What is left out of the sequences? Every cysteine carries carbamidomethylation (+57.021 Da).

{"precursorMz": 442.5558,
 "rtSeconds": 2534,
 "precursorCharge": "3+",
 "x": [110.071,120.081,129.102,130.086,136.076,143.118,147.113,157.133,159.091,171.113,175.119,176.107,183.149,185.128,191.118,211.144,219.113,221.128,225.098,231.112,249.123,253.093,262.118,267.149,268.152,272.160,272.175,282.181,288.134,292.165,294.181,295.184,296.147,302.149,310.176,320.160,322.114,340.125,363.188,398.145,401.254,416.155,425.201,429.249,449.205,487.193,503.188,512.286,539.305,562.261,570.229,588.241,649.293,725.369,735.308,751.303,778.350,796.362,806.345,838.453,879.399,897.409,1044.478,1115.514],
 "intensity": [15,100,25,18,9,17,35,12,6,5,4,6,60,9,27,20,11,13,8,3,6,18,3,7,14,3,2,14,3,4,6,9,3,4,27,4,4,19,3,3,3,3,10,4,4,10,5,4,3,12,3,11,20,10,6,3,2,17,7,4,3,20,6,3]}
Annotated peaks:
147.113: y1 +K
310.176: y2 +Y
425.201: y3 +D
562.261: y4 +H
649.293: y5 +S
796.362: y6 +F
897.409: y7 +T
449.205: y7^2
1044.478: y8 +F
1115.514: y9 +A
211.144: b2 +PL
282.181: b3 +A
429.249: b4 +F
129.102: y1-H2O
130.086: y1-NH3
292.165: y2-H2O
778.350: y6-H2O
879.399: y7-H2O
512.286: b5-H2O
183.149: a2
401.254: a4
157.133: int. LA-CO
185.128: int. LA
191.118: int. AF-CO
219.113: int. AF
221.128: int. FT-CO
225.098: int. SH
231.112: int. FT-H2O
249.123: int. FT
253.093: int. HD
302.149: int. AFT-H2O
320.160: int. AFT
322.114: int. SHD-H2O
340.125: int. SHD
416.155: int. HDY
487.193: int. FSHD
503.188: int. SHDY
110.071: imm H
120.081: imm F
136.076: imm Y
Ranking:
1. PLAFTFSHDYK (very high)
Calculated monoisotopic mass: 1324.6452 Da; Intensity explained: 81%; Protein match: Apolipoprotein B-100 (APOB, P04114); Taxon: Homo sapiens; Observed mass: 1324.646 Da; Cleavage: one end was not made by the enzyme

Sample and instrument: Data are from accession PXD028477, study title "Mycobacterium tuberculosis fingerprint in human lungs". Organisms in this study: Homo sapiens and Mycobacterium tuberculosis H37Rv. Recorded for this sample: material: exhaled breath condensate; extract: total protein, trypsin digest. The proteins were cleaved with trypsin. The measurements were made on Q Exactive HF-X.